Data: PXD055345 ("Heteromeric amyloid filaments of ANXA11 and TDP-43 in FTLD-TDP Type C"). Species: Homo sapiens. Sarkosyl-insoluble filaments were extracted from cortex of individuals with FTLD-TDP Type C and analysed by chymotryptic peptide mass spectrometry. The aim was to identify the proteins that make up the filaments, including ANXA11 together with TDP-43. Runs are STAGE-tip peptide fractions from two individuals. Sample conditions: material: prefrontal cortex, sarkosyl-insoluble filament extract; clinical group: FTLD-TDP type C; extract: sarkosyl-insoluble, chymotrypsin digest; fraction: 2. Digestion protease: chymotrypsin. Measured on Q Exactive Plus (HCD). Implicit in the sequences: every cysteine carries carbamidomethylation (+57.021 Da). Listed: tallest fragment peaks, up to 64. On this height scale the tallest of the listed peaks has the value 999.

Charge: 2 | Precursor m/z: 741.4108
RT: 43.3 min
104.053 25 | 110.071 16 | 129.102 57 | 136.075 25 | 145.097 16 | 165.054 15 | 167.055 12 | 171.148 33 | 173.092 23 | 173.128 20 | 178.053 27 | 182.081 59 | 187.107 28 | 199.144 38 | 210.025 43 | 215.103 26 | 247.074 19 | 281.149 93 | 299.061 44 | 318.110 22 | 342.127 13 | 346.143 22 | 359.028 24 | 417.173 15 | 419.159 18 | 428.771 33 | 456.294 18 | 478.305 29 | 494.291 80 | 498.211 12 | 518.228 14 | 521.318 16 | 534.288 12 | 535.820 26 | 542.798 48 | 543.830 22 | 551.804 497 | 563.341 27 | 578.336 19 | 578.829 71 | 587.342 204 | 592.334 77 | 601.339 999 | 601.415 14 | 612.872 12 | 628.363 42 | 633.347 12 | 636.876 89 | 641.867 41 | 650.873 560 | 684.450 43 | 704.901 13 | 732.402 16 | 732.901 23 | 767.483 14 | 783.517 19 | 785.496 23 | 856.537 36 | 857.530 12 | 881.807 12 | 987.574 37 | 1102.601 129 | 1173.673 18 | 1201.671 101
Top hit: AKRKTVTAMDVVY - secure
Modifications: none; Elemental formula: C65H112N18O19S; Theoretical neutral mass: 1480.8072 Da; Precursor error: -0.1 ppm; Matched intensity: 77%; Cleavages seen: 7 of 12; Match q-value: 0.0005; Source protein: Histone H4 (H4C1, P62805); Location: 77-89; Protein's organism: Homo sapiens; Precursor neutral mass: 1480.807 Da; Termini: one end was not made by the enzyme
Fragment annotation:
  182.08 y1+ +Y
  281.15 y2+ +V
  684.45 b6+
  785.50 b7+ +T
  856.54 b8+ +A
  428.77 b8++
  987.57 b9+ +M
  494.29 b9++
  1102.60 b10+ +D
  551.80 b10++
  1201.67 b11+ +V
  601.34 b11++
  650.87 b12++ +V
  767.48 b7-H2O+
  542.80 b10-H2O++
  592.33 b11-H2O++
  641.87 b12-H2O++
  1173.67 a11+
  732.40 prec-H2O++
  732.90 prec-NH3++
  145.10 int. TA-CO
  171.15 int. VV-CO
  173.09 int. TA
  187.11 int. DV-CO
  199.14 int. VV
  215.10 int. DV
  247.07 int. MD
  318.11 int. AMD
  346.14 int. MDV
  419.16 int. TAMD
  104.05 immonium M
  136.08 immonium Y